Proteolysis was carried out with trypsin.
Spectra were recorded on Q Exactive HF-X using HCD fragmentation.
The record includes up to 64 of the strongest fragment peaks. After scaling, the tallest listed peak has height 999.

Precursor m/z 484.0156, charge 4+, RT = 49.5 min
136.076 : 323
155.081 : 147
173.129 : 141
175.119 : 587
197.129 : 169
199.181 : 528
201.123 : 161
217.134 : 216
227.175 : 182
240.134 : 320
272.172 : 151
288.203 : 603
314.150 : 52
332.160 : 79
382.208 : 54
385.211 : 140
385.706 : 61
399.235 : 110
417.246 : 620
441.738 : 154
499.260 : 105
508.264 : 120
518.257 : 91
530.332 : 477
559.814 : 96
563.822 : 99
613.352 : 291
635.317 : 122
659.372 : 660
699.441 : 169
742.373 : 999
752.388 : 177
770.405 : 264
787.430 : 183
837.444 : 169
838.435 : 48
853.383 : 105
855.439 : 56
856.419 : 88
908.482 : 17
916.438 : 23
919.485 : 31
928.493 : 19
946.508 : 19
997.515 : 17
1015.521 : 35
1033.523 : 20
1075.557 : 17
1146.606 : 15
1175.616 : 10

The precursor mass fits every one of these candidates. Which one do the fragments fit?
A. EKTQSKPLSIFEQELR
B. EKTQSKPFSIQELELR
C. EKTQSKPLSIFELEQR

Candidate B: EKTQSKPFSIQELELR. Match counts for b and y ions: 3 for A, 9 for B and 1 for C.

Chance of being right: 99%
Assigned peaks:
mz,ion
173.129,int(SI-CO)
175.119,y(1)
201.123,int(SI)
240.134,b(2)-H2O
288.203,y(2)
314.150,int(PFS-H2O)
332.160,int(PFS)
385.211,y(6)-H2O 2+
385.706,y(6)-NH3 2+
399.235,y(3)-H2O
417.246,y(3)
508.264,b(9)-H2O 2+
530.332,y(4)
659.372,y(5)
770.405,y(6)-NH3
787.430,y(6)
928.493,b(8)-H2O
946.508,b(8)
1015.521,b(9)-H2O
1033.523,b(9)
1146.606,b(10)